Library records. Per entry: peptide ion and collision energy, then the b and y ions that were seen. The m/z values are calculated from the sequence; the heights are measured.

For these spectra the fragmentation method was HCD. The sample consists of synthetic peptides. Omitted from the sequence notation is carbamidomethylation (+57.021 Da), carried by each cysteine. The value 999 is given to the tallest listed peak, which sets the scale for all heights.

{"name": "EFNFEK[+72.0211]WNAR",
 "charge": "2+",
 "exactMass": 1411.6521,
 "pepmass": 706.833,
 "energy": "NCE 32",
 "mz": [175.119,246.156,277.118,360.199,373.701,391.161,438.222,511.756,538.230,546.278,568.778,667.272,746.394,867.388,875.437,1022.505,1053.468,1136.548,1167.510,1283.617],
 "intensity": [438,261,366,553,66,308,16,57,40,979,12,21,979,17,999,592,2,510,9,8],
 "ion": ["y1","y2","b2","y3","y5++","b3","y6++","y7++","b4","y4","y8++","b5","y5","b6","y6","y7","b7","y8","b8","y9"]}

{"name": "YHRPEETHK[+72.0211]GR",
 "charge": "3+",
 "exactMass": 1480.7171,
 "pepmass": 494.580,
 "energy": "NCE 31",
 "mz": [175.119,229.119,232.140,285.161,301.130,335.685,342.167,400.206,406.688,432.257,457.231,513.254,525.741,554.283,569.315,591.305,659.834,670.363,683.326,812.369,913.416,928.448,1025.501,1050.475],
 "intensity": [433,230,212,306,513,348,127,89,252,999,235,247,59,16,526,718,774,246,46,137,146,63,109,43],
 "ion": ["y1","b3++","y2","y4++","b2","y5++","b5++","y6++","b6++","y3","b3","y8++","b8++","b4","y4","y9++","y10++","y5","b5","b6","b7","y7","y8","b8"]}

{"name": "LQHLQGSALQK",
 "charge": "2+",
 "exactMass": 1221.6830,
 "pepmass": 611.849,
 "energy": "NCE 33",
 "mz": [147.113,242.150,275.171,379.209,388.255,491.277,492.293,603.346,620.352,731.405,835.442,844.489,948.526,981.548,1076.585],
 "intensity": [451,155,116,566,86,999,175,390,92,271,328,416,459,503,82],
 "ion": ["y1","b2","y2","b3","y3","y9++","b4","y6","b5","y7","b8","y8","b9","y9","b10"]}

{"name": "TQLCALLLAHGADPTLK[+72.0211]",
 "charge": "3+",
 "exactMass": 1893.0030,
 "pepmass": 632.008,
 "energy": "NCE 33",
 "mz": [110.071,230.114,491.254,547.796,589.821,896.985,981.500,1094.584,1207.668],
 "intensity": [75,79,72,162,12,78,999,435,32],
 "ion": ["y1++","b2","y9++","y10++","b11++","y16++","y9","y10","y11"]}

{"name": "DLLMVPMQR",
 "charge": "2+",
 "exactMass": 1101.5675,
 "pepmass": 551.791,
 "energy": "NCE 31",
 "mz": [175.119,229.118,266.139,303.178,315.673,342.202,473.243,531.271,630.339,669.364,761.380,800.404,874.464],
 "intensity": [538,917,100,80,19,497,93,999,541,42,593,4,359],
 "ion": ["y1","b2","y4++","y2","y5++","b3","b4","y4","y5","b6","y6","b7","y7"]}

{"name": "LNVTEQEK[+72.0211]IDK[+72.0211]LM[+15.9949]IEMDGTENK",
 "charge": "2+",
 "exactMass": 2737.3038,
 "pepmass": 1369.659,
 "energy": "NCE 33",
 "mz": [147.113,228.134,261.156,327.203,390.198,428.250,491.246,548.267,557.293,663.294,685.352,794.335,814.394,923.378,1014.510,1036.462,1127.594,1183.497,1242.621,1296.581,1442.737,1496.697,1611.724,1724.808],
 "intensity": [73,978,366,325,151,187,117,999,264,569,206,699,270,787,307,475,137,555,77,308,69,135,452,185],
 "ion": ["y1","b2","y2","b3","y3","b4","y4","y5","b5","y6","b6","y7","b7","y8","b8","y9","b9","y10","b10","y11","b11","y12","y13","y14"]}

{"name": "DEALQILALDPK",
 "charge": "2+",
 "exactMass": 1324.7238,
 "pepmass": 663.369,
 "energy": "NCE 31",
 "mz": [147.113,244.166,245.077,316.114,328.703,359.193,429.198,449.274,472.277,505.816,543.314,557.257,670.341,769.482,783.425,897.540,1010.624],
 "intensity": [451,634,918,999,27,258,296,59,186,40,153,8,75,343,208,350,105],
 "ion": ["y1","y2","b2","b3","y6++","y3","b4","y8++","y4","y9++","y5","b5","b6","y7","b7","y8","y9"]}

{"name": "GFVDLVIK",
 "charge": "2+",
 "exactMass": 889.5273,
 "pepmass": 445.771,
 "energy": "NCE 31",
 "mz": [147.113,205.097,260.197,304.166,343.726,359.265,419.193,472.349,532.277,587.376,686.445,744.429,833.513],
 "intensity": [196,522,374,31,17,133,19,175,20,563,999,6,1],
 "ion": ["y1","b2","y2","b3","y6++","y3","b4","y4","b5","y5","y6","b7","y7"]}

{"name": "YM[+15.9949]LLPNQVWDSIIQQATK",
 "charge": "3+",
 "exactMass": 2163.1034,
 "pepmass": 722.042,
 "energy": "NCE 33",
 "mz": [147.113,248.160,311.106,319.198,424.190,447.256,537.274,575.315,634.327,688.399,748.370,801.483,876.428,888.515,975.497,1003.542,1189.621,1288.690],
 "intensity": [336,80,536,206,999,223,989,284,166,848,138,198,370,663,263,725,856,77],
 "ion": ["y1","y2","b2","y3","b3","y4","b4","y5","b5","y6","b6","y7","b7","y8","b8","y9","y10","y11"]}

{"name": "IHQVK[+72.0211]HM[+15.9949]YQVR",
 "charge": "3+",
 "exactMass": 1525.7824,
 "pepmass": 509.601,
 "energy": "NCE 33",
 "mz": [175.119,251.150,274.187,379.209,402.246,408.230,425.205,478.277,525.263,565.309,574.798,638.827,678.393,707.356,712.345,849.404,1049.520],
 "intensity": [222,999,85,245,128,104,248,115,126,749,125,210,101,188,285,182,87],
 "ion": ["y1","b2","y2","b3","y3","b6++","y6++","b4","y7++","y4","y8++","y9++","b5","y10++","y5","y6","y7"]}

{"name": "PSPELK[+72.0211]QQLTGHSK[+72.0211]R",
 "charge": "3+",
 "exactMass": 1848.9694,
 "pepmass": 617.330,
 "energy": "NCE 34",
 "mz": [175.119,185.092,282.145,300.167,328.677,362.697,375.235,379.201,411.187,435.743,462.267,490.756,499.773,563.802,599.326,656.347,663.860,720.402,724.388,757.395,784.923,833.450,852.446,870.479,876.966,980.505,998.538,1126.596,1326.712,1439.797],
 "intensity": [487,455,51,138,106,51,114,147,86,65,345,83,43,76,225,672,232,347,64,999,174,603,52,526,118,54,518,443,208,66],
 "ion": ["y1","b2","b3","y4++","y5++","b6++","y2","y6++","b4","y7++","y3","b8++","y8++","y9++","y4","y5","y10++","y11++","b6","y6","y12++","y13++","b7","y7","y14++","b8","y8","y9","y10","y11"]}

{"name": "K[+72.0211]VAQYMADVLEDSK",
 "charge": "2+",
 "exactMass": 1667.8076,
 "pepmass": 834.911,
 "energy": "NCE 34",
 "mz": [147.113,234.145,300.192,349.172,371.229,478.214,499.287,591.298,662.351,690.367,805.394,876.431,979.455,1007.471,1170.535,1298.593,1369.630,1468.699],
 "intensity": [178,363,839,288,626,422,169,635,59,428,366,497,73,655,743,209,999,133],
 "ion": ["y1","y2","b2","y3","b3","y4","b4","y5","b5","y6","y7","y8","b8","y9","y10","y11","y12","y13"]}

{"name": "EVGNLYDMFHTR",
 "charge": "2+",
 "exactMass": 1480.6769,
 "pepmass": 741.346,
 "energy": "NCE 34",
 "mz": [175.119,229.118,276.167,286.140,400.183,413.226,485.216,513.267,560.294,691.334,806.361,969.425,1082.509,1196.552,1253.573],
 "intensity": [967,371,492,119,124,517,87,77,390,859,759,999,224,73,197],
 "ion": ["y1","b2","y2","b3","b4","y3","y7++","b5","y4","y5","y6","y7","y8","y9","y10"]}